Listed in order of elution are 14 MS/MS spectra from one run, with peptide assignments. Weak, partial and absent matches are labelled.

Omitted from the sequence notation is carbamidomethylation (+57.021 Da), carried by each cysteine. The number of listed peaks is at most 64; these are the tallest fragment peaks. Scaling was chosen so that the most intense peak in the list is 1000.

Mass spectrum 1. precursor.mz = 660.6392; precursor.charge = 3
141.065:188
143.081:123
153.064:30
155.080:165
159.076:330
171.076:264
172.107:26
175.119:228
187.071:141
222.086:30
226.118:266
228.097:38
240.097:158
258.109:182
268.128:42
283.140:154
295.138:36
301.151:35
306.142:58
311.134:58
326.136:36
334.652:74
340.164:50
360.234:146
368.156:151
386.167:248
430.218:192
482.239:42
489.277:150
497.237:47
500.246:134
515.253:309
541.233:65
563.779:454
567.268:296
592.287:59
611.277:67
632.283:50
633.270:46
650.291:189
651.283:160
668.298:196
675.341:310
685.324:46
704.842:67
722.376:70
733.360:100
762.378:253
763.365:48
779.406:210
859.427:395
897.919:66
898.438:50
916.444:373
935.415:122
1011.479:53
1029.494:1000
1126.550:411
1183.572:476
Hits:
- GEP[Oxidation]GSAGPQGPP[Oxidation]GPSGEEGKR (70%)
Ions assigned: {"internal-P[Oxidation]G-CO": 143.081, "internal-GP": 155.080, "a2": 159.076, "internal-P[Oxidation]G": 171.076, "y3-NH3++": 172.107, "y1": 175.119, "b2": 187.071, "internal-PQ": 226.118, "internal-P[Oxidation]GS-H2O": 240.097, "internal-P[Oxidation]GS": 258.109, "internal-GPP[Oxidation]": 268.128, "internal-GPQ": 283.140, "y5-NH3++": 301.151, "internal-GPQG": 340.164, "y3": 360.234, "internal-P[Oxidation]GSAG": 386.167, "y8++": 430.218, "y4": 489.277, "y10++": 515.253, "y11++": 563.779, "y12++": 592.287, "b8-H2O": 651.283, "y6": 675.341, "y14++": 704.842, "y15++": 733.360, "y7": 762.378, "y8": 859.427, "y9-H2O": 898.438, "y9": 916.444, "y10-H2O": 1011.479, "y10": 1029.494, "y11": 1126.550, "y12": 1183.572}

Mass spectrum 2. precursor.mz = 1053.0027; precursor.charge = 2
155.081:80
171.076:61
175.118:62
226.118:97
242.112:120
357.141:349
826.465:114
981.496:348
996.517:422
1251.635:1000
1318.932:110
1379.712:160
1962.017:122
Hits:
- GSP[Oxidation]GADGPAGAPGTP[Oxidation]GPQGIAGQR (30%)
Ions assigned: {"internal-GP": 155.081, "internal-P[Oxidation]G": 171.076, "y1": 175.118, "internal-PQ": 226.118, "internal-P[Oxidation]GA": 242.112, "internal-P[Oxidation]GAD": 357.141, "y10": 996.517, "y13": 1251.635}

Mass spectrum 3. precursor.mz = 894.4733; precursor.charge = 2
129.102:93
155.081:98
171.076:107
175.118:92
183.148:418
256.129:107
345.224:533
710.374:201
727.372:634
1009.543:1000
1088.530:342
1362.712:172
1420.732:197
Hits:
- TGPIGPQGAPGKP[Oxidation]GPDGLR (35%)
Ions assigned: {"internal-GP": 155.081, "internal-P[Oxidation]G": 171.076, "y1": 175.118, "b3": 256.129, "y3": 345.224, "y15++": 710.374, "y7": 727.372, "y10": 1009.543, "y14": 1362.712}

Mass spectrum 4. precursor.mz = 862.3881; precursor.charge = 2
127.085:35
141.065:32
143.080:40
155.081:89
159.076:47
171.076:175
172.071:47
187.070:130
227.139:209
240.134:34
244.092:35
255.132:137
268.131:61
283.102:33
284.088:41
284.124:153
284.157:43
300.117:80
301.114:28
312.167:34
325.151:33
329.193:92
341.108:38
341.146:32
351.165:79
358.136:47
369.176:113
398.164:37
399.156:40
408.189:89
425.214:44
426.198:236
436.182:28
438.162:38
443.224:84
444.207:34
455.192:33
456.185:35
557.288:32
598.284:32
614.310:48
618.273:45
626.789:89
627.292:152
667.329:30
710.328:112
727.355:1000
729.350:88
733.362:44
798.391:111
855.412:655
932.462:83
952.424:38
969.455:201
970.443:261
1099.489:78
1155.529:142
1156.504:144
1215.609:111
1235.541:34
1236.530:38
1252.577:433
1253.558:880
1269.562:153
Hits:
- GENGLPGEN[Deamidated]GAP[Oxidation]GPMGPR (99%)
Mods: deamidation on N9 and oxidation on P12; Calculated mass: 1722.7631 Da
Ions assigned: {"internal-PG-CO": 127.085, "internal-P[Oxidation]G-CO": 143.080, "internal-PG": 155.081, "a2": 159.076, "internal-P[Oxidation]G": 171.076, "internal-NG": 172.071, "b2": 187.070, "internal-EN": 244.092, "internal-P[Oxidation]GP": 268.131, "b3-H2O": 283.102, "b3-NH3": 284.088, "internal-PGE": 284.124, "b3": 301.114, "y3-NH3": 312.167, "y3": 329.193, "b4-NH3": 341.108, "b4": 358.136, "y5": 557.288, "y6": 614.310, "y13-H2O++": 618.273, "y13++": 627.292, "y7-NH3": 710.328, "y7": 727.355, "y8": 798.391, "y9": 855.412, "y10": 970.443, "y11": 1099.489, "y12": 1156.504, "y13-H2O": 1235.541, "y13-NH3": 1236.530, "y13": 1253.558}

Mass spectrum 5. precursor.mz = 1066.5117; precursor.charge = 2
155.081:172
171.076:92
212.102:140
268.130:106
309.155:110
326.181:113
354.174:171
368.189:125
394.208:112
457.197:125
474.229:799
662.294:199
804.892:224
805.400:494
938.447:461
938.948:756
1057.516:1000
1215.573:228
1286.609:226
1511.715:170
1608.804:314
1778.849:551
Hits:
- GAAGPP[Oxidation]GPPGAAGTPGLQGMP[Oxidation]GER (40%)
Ions assigned: {"internal-GP": 155.081, "internal-P[Oxidation]G": 171.076, "internal-GPP[Oxidation]": 268.130, "internal-GPPG": 309.155, "a5": 326.181, "b5": 354.174, "internal-PPGAA": 394.208, "y4-NH3": 457.197, "y4": 474.229, "y6": 662.294, "y17++": 804.892, "y20++": 938.447, "y20++ isotope": 938.948, "y10": 1057.516, "y12": 1215.573, "y13": 1286.609, "y16": 1511.715, "y17": 1608.804, "y19": 1778.849}

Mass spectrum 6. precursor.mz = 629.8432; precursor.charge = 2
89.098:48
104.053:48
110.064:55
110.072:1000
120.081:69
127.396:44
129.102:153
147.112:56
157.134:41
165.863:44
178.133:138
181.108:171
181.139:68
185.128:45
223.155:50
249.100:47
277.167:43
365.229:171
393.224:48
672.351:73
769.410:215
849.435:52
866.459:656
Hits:
- LAAHPPFASWR[Label:13C(6)] (99%)
Mods: a heavy SILAC label on R11; Calculated mass: 1257.6714 Da
Ions assigned: {"H immonium": 110.072, "F immonium": 120.081, "a2": 157.134, "y1": 181.139, "b2": 185.128, "a4": 365.229, "b4": 393.224, "y5": 672.351, "y6": 769.410, "y7-NH3": 849.435, "y7": 866.459}

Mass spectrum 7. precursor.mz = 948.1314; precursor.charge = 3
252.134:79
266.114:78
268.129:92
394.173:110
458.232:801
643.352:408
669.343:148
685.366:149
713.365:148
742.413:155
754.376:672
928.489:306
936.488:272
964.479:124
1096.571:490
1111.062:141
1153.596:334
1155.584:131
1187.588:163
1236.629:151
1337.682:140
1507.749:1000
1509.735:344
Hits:
- GEQGPPGPP[Oxidation]GFQGLP[Oxidation]GPSGPAGEVGKPGER (20%)
- GEQGPP[Oxidation]GPPGFQGLP[Oxidation]GPSGPAGEVGKPGER (15%)
Positional isomers that this scan does not fully resolve.
Ions assigned, assuming the first: {"internal-GPP": 252.134, "internal-GPP[Oxidation]": 268.129, "y4": 458.232, "y6": 643.352, "y14++": 669.343, "y7": 742.413, "y16++": 754.376, "y9": 928.489, "y11": 1096.571, "y12": 1153.596, "y25++": 1187.588, "y14": 1337.682, "y16": 1507.749}

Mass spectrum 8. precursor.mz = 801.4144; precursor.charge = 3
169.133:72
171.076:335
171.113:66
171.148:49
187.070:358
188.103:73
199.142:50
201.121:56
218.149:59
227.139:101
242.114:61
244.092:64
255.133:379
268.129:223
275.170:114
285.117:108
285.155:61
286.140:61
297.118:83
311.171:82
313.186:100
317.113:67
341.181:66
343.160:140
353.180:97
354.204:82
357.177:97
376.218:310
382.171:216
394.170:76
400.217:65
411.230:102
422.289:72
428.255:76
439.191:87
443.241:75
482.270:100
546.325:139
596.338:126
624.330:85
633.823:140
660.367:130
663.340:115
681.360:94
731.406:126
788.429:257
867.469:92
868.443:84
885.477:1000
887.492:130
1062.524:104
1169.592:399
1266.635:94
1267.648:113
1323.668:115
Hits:
- GEVGLP[Oxidation]GLSGPVGPP[Oxidation]GNPGANGLTGAK (70%)
Ions assigned: {"internal-P[Oxidation]G": 171.076, "internal-GL": 171.113, "b2": 187.070, "internal-LP[Oxidation]-CO": 199.142, "y2-NH3": 201.121, "y2": 218.149, "internal-LP[Oxidation]": 227.139, "internal-SGP": 242.114, "b3-H2O": 268.129, "y3": 275.170, "internal-P[Oxidation]GN": 285.117, "internal-NGL": 285.155, "b3": 286.140, "internal-GPVG": 311.171, "internal-GLP[Oxidation]G": 341.181, "b4": 343.160, "y4": 376.218, "internal-PP[Oxidation]GN": 382.171, "internal-P[Oxidation]GNPG": 439.191, "y10++": 443.241, "y6": 546.325, "y14++": 633.823, "y7": 660.367, "y8": 731.406, "y9": 788.429, "y10-H2O": 867.469, "y10-NH3": 868.443, "y10": 885.477, "y13": 1169.592, "y14": 1266.635, "y14 isotope": 1267.648, "y15": 1323.668}

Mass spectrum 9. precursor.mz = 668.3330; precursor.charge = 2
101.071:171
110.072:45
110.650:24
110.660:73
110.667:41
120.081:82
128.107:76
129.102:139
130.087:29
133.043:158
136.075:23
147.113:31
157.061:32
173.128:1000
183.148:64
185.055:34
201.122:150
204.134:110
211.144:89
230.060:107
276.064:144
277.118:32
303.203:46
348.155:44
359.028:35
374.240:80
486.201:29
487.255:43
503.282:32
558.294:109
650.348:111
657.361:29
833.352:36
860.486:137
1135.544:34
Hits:
- TVCDPLFEAVGK (99%)
Mods: only the fixed ones; Calculated mass: 1334.6540 Da; Peptide ends: one end was not made by the enzyme
Ions assigned: {"F immonium": 120.081, "y1-H2O": 129.102, "y1-NH3": 130.087, "C(cam) immonium": 133.043, "y1": 147.113, "a2": 173.128, "internal-PL-CO": 183.148, "b2": 201.122, "y2": 204.134, "internal-PL": 211.144, "internal-CD": 276.064, "internal-FE": 277.118, "y3": 303.203, "internal-FEA": 348.155, "y4": 374.240, "internal-CDPL": 486.201, "internal-PLFE": 487.255, "y5": 503.282, "internal-PLFEA": 558.294, "y6": 650.348, "internal-PLFEAV": 657.361, "y8": 860.486, "y10": 1135.544}

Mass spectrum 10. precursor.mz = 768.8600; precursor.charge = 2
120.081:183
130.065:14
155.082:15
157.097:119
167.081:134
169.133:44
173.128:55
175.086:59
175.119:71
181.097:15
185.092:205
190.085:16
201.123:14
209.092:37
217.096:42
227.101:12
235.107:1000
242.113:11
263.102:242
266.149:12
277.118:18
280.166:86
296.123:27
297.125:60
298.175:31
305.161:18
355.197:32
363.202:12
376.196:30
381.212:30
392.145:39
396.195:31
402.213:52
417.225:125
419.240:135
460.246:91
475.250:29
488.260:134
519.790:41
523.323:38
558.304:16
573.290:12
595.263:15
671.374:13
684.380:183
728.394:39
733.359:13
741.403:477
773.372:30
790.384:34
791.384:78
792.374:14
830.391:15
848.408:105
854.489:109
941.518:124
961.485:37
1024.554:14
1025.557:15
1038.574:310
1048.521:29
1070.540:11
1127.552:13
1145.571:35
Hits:
- DFEPSLGP[Oxidation]VCPFR (70%)
Ions assigned: {"F immonium": 120.081, "internal-PS-CO": 157.097, "internal-PS-H2O": 167.081, "internal-SL-CO": 173.128, "y1": 175.119, "internal-PS": 185.092, "internal-SL": 201.123, "internal-EP-H2O": 209.092, "internal-EP": 227.101, "a2": 235.107, "b2": 263.102, "internal-FE": 277.118, "internal-PSL-H2O": 280.166, "internal-PSL": 298.175, "y2-NH3": 305.161, "internal-PSLG": 355.197, "b3": 392.145, "y6++": 396.195, "y3-NH3": 402.213, "y3": 419.240, "y10++": 573.290, "y6": 791.384, "y7": 848.408, "y8": 961.485, "y9": 1048.521, "y10-H2O": 1127.552, "y10": 1145.571}

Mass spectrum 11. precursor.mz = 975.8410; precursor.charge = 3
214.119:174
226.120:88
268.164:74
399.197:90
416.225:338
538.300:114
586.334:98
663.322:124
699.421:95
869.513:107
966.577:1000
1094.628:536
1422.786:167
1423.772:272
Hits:
- GPSGEAGTAGPP[Oxidation]GTP[Oxidation]GPQGLLGAPGILGLPGSR (30%)
Ions assigned: {"a3": 214.119, "internal-PQ": 226.120, "internal-PGI": 268.164, "y4-NH3": 399.197, "y4": 416.225, "y6": 586.334, "y7": 699.421, "y9": 869.513, "y10": 966.577, "y12": 1094.628}

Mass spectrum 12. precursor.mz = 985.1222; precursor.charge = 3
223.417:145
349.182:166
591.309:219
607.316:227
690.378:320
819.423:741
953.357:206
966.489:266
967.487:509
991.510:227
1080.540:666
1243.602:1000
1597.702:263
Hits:
- VEDENDNHPVFTEAIYNFEVLESSR (90%)
Mods: none; Calculated mass: 2952.3414 Da
Ions assigned: {"y3": 349.182, "y5": 591.309, "y6": 690.378, "y7": 819.423, "b8": 953.357, "y8": 966.489, "y9": 1080.540, "y10": 1243.602, "b14": 1597.702}

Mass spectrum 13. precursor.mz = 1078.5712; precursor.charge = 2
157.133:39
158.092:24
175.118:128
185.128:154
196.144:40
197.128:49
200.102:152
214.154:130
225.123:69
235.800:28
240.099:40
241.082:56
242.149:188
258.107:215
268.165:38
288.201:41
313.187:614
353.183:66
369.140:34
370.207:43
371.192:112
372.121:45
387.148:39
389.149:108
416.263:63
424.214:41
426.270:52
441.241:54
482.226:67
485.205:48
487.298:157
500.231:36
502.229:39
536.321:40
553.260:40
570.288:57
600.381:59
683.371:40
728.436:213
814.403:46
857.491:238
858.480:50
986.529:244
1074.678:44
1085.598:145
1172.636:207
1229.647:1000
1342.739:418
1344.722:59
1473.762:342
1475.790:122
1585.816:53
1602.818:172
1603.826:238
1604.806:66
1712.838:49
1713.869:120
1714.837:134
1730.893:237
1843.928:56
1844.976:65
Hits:
- LAQIQEMIGSVEEQLAQLR (99%)
Mods: none; Calculated mass: 2155.1307 Da; Peptide ends: one end was not made by the enzyme
Ions assigned: {"a2": 157.133, "y1-NH3": 158.092, "y1": 175.118, "b2": 185.128, "internal-AQ": 200.102, "internal-QI-CO": 214.154, "internal-QE-H2O": 240.099, "internal-QI": 242.149, "internal-QE": 258.107, "y2": 288.201, "b3": 313.187, "internal-IQE-H2O": 353.183, "internal-EEQ-H2O": 369.140, "internal-QIQ": 370.207, "internal-IQE": 371.192, "internal-EEQ": 387.148, "internal-QEM": 389.149, "y3": 416.263, "b4": 426.270, "internal-AQIQ": 441.241, "y4": 487.298, "internal-EEQL": 500.231, "internal-IQEM": 502.229, "b5-H2O": 536.321, "y5": 600.381, "b6": 683.371, "y6": 728.436, "b7": 814.403, "y7": 857.491, "y8": 986.529, "y9": 1085.598, "y10": 1172.636, "y11": 1229.647, "y12": 1342.739, "y13": 1473.762, "y14-NH3": 1585.816, "y14": 1602.818, "y14 isotope": 1603.826, "y15-H2O": 1712.838, "y15-NH3": 1713.869, "y15": 1730.893, "y16": 1843.928}

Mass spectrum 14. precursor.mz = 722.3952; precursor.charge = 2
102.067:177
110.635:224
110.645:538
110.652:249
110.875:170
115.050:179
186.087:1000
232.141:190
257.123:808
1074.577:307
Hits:
- [Carbamyl]-AAAITSDILEALGR (40%)
Ions assigned: {"b1": 115.050, "b2": 186.087, "y2": 232.141, "b3": 257.123, "y10": 1074.577}

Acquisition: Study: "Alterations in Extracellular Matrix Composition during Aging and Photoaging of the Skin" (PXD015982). Sample origin: Homo sapiens. Sample conditions: material: skin, hip. For digestion, trypsin was used. Data acquired on LTQ Orbitrap Velos.